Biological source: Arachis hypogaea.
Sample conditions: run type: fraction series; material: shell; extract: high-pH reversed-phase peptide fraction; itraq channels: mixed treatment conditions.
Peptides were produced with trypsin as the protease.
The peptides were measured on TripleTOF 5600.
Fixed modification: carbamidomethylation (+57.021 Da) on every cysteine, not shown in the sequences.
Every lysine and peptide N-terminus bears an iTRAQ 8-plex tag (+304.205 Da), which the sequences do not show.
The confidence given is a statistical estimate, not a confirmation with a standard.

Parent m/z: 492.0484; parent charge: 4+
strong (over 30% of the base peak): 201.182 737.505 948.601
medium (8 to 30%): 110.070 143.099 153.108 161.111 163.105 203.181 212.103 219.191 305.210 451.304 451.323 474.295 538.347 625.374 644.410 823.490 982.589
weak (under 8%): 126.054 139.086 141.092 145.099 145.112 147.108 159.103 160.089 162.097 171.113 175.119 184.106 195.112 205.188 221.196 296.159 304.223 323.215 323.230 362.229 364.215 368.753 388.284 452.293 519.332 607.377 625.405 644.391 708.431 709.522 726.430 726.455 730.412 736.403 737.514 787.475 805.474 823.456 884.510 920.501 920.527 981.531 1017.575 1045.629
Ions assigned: 296.159: int PPT, 305.210: tag ion, 451.323: y1, 538.347: y2, 607.377: y3-18, 625.374: y3, 708.431: y4-18, 709.522: a1, 726.430: y4, 737.514: b1, 805.474: y5-18, 823.490: y5, 920.527: y6, 948.601: b3, 1017.575: y7, 1045.629: b4
Sequence: KPNPPPTSSK (prob. 0.99)
PTMs: only the fixed ones; Mass error: -9.0 ppm; Explained intensity: 35%; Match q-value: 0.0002; Observed mass: 1964.164 Da